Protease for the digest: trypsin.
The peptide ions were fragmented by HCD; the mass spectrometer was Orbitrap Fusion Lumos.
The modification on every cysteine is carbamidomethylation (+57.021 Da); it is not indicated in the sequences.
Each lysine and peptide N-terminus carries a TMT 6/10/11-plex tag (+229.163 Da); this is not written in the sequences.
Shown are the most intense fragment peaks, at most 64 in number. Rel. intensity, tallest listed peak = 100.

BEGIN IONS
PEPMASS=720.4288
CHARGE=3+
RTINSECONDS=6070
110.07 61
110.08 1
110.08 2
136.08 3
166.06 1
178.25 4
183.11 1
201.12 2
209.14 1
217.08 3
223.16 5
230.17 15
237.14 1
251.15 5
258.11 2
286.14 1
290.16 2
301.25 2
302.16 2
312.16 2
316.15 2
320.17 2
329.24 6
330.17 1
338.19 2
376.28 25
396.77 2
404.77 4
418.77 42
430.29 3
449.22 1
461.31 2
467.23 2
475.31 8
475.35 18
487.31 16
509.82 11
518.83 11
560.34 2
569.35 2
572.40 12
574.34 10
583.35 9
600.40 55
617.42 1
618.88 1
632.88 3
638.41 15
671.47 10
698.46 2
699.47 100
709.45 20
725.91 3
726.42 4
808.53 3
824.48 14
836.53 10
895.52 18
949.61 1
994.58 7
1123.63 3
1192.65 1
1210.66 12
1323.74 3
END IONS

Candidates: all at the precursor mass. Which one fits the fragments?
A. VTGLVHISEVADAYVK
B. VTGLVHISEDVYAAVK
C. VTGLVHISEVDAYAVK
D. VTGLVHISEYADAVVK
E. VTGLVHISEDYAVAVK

Answer: A
In terms of matched b and y ions, the counts are 23 for A, 18 for B, 21 for C, 17 for D and 17 for E.

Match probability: 99%
Marked peaks:
  699.47 b5
  110.07 imm. H
  600.40 b4
  418.77 b6²⁺
  376.28 y1
  709.45 y4
  895.52 y6
  475.35 y2
  487.31 b3
  638.41 y3
  230.17 cleaved tag
  824.48 y5
  572.40 a4
  1210.66 y9
  518.83 b8²⁺
  509.82 b8-H2O²⁺
  574.34 b9-H2O²⁺
  836.53 b6
  671.47 a5
  583.35 b9²⁺
  475.31 b7²⁺
  994.58 y7
  329.24 b1
  223.16 int HI-CO
  251.15 int HI
  726.42 b12²⁺ M+1
  725.91 b12²⁺
  430.29 b2
  1123.63 y8
  808.53 a6
  632.88 b10²⁺
  1323.74 y10
  136.08 imm. Y
  217.08 int SE
  301.25 a1
  312.16 int ISE-H2O
  316.15 int SEV
  201.12 int IS
  258.11 int ADA
  320.17 int HIS-H2O
  338.19 int HIS
  467.23 int HISE
  1192.65 y9-H2O
  330.17 int ISE
  183.11 int IS-H2O
  237.14 int VH
  209.14 int VH-CO
  286.14 int VAD
  949.61 b7